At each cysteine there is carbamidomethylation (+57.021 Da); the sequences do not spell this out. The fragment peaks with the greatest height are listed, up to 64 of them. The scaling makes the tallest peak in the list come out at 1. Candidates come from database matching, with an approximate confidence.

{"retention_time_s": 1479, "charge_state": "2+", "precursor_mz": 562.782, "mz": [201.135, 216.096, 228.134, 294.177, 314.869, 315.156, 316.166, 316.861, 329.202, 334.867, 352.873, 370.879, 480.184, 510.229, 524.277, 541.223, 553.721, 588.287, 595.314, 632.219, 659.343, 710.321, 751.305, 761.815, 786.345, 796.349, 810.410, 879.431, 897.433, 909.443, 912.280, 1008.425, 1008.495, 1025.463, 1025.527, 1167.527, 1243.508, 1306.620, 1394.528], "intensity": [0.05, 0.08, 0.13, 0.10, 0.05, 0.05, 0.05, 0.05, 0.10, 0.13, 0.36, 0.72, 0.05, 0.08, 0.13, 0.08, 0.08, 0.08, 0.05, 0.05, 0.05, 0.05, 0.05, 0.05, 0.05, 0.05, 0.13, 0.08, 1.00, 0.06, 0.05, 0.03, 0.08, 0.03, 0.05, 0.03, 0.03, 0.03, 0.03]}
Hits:
#1 VQSTNATEFK (0.99)
Theoretical neutral mass: 1123.5510 Da | Backbone bonds with an ion: 5 of 9 | Observed mass: 1123.549 Da
Peaks accounted for: y2 at 294.177; y4 at 524.277; y5 at 595.314; y7 at 810.410; y8 at 897.433; b2 at 228.134; y8-18 at 879.431

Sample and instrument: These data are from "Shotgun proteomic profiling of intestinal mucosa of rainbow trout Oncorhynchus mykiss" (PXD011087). Source organism: Oncorhynchus mykiss. Rainbow trout were bath-exposed to Yersinia ruckeri biotype 1 (CSF007-82) or biotype 2 (A7959-11), or mock-exposed to sterile broth, and the posterior intestinal mucosa was sampled to profile proteome changes. Pools of three fish form three biological replicates per group; these runs are the information-dependent acquisition runs at 3 days post exposure. The sample: material: posterior intestinal mucosa; treatment: mock exposure (sterile tryptic soya broth); time: 3 days post exposure; extract: FASP tryptic digest. Digestion was done with trypsin. Note that the instrument was TripleTOF 5600.